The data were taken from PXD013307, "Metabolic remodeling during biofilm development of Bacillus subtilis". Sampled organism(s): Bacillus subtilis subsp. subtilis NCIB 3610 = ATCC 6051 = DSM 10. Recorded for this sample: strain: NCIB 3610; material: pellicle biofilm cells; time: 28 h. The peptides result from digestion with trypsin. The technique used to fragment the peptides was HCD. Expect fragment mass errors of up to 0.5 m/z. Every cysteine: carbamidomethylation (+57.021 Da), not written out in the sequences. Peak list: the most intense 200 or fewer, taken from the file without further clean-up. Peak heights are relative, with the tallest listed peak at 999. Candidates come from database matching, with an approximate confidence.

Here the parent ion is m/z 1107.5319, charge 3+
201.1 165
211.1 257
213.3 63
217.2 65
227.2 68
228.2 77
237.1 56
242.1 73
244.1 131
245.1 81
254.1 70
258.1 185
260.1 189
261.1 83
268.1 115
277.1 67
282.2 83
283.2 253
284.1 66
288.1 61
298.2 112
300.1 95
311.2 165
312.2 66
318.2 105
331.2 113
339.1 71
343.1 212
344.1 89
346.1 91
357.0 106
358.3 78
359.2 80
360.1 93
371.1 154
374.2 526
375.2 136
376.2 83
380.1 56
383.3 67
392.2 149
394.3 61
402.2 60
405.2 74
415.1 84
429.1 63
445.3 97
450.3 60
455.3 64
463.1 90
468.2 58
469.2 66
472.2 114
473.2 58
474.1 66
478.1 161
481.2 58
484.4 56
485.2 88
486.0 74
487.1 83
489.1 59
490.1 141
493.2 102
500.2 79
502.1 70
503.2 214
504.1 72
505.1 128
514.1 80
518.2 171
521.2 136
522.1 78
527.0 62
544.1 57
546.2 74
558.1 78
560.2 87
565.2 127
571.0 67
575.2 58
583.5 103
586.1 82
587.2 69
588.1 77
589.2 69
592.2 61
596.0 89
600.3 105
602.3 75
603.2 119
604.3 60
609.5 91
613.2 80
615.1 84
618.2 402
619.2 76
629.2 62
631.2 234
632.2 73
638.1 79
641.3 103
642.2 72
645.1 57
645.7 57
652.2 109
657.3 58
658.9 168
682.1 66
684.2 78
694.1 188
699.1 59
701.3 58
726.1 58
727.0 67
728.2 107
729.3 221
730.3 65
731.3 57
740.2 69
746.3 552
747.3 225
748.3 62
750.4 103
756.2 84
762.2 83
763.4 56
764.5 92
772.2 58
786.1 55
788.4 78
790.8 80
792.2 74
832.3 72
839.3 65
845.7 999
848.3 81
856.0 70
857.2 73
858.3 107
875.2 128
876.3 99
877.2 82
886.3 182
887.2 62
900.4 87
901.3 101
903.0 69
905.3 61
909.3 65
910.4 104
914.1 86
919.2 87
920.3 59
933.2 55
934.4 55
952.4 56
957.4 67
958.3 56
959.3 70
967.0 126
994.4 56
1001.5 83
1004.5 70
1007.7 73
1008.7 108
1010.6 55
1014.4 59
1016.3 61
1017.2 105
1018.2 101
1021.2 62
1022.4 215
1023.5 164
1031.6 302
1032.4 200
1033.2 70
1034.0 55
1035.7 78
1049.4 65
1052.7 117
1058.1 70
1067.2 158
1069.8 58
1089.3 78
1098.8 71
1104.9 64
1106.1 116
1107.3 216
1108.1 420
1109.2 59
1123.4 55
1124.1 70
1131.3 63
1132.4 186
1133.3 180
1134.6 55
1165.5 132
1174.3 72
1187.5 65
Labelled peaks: y2 +LK = 260.1, y3 +N = 374.2, y4 +E = 503.2, y5 +D = 618.2, y7 +VQ = 845.7, y8 +W = 1031.6, y9 +T = 1132.4, b2 +AE = 201.1, b3 +G = 258.1, b4 +I = 371.1, b5 +F = 518.2, b6 +I = 631.2, b8 +DE = 875.2, b9 +M(ox) = 1022.4, b14^2+ = 750.4, y4-18 = 485.2, y6-18 or b7-18 = 728.2, y6 or b7 = 746.3, y3 iso1 = 375.2, y4 iso1 = 504.1, y5 iso1 = 619.2, b6 iso1 = 632.2, b9 iso1 = 1023.5, y8 iso1 = 1032.4
Best hit: AEGIFIDEM(ox)PVAPIYFYTDTWVQDENLK, probability 0.99
Mods: oxidation on M9
Formula: C154H222N32O48S
Calculated monoisotopic mass: 3319.5635 Da
Matched intensity: 27%
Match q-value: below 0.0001
Protein match: Oligopeptide-binding protein OppA (oppA, P24141)
Residues: 500-527
Precursor neutral mass: 3319.574 Da
Order not fixed by the main ion series: A1-E2, D7-E8, P10-I14, Y15-D19, V22-Q23, L27-K28